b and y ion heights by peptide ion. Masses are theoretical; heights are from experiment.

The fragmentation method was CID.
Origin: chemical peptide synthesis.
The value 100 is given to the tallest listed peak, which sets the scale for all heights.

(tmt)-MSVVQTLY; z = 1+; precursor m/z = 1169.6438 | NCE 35
361.211 4 b1+
448.243 11 b2+
547.311 26 b3+
646.380 39 b4+
774.438 54 b5+
875.486 70 b6+
988.570 100 b7+

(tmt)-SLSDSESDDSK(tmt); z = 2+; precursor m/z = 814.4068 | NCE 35
317.202 8 b1+
376.276 10 y1+
430.286 9 b2+
455.222 1 y6++
463.308 96 y2+
517.318 5 b3+
578.335 43 y3+
599.767 2 y9++
632.345 100 b4+
656.309 2 y10++
693.362 4 y4+
719.377 9 b5+
780.394 33 y5+
848.420 16 b6+
909.436 8 y6+
935.452 6 b7+
996.468 95 y7+
1050.479 49 b8+
1111.495 12 y8+
1165.506 99 b9+
1198.527 24 y9+
1252.538 7 b10+
1311.611 10 y10+

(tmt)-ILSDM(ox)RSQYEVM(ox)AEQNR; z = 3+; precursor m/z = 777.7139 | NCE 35
417.220 4 y3+
658.397 72 b4+
734.869 100 b10++
805.433 76 b5+
837.372 76 y13++
957.961 8 b14++
994.944 4 y16++

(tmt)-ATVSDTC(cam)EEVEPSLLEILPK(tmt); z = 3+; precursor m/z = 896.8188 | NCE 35
376.276 8 y1+
473.328 100 y2+
501.323 2 b3+
586.413 24 y3+
588.355 2 b4+
619.900 6 y9++
699.497 12 y4+
703.382 2 b5+
804.430 1 b6+
828.539 10 y5+
941.623 6 y6+
943.013 2 y14++
964.461 1 b7+
1093.503 3 b8+
1094.566 1 y17++
1222.546 5 b9+
1238.792 5 y9+
1321.614 19 b10+
1450.657 44 b11+
1747.826 1 b14+

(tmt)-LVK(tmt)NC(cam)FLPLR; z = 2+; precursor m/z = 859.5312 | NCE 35
288.203 6 y2+
343.254 23 b1+
385.256 25 y3+
442.323 12 b2+
498.340 19 y4+
537.331 10 b5++
610.865 56 b6++
638.873 8 y8++
645.408 13 y5+
667.407 88 b7++
688.408 40 y9++
715.933 10 b8++
772.475 62 b9++
799.581 67 b3+
805.439 100 y6+
913.624 21 b4+
919.482 17 y7+
1073.654 4 b5+
1220.723 29 b6+
1276.740 42 y8+
1333.807 85 b7+
1375.808 38 y9+
1430.859 10 b8+
1543.943 44 b9+

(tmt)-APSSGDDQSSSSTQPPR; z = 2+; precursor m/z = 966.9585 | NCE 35
301.207 22 b1+
369.224 18 y3+
398.260 2 b2+
485.292 6 b3+
497.283 4 y4+
537.762 1 y10++
572.324 6 b4+
598.331 4 y5+
629.346 3 b5+
685.363 7 y6+
744.373 57 b6+
772.395 9 y7+
816.858 27 y16++
859.399 100 b7+
946.459 18 y9+
987.458 6 b8+
1074.490 96 b9+
1161.522 3 b10+
1189.544 64 y11+
1248.554 3 b11+
1304.571 4 y12+
1335.586 2 b12+
1361.593 10 y13+
1436.634 3 b13+
1448.625 7 y14+
1535.657 5 y15+
1564.692 21 b14+
1632.710 72 y16+
1758.798 3 b16+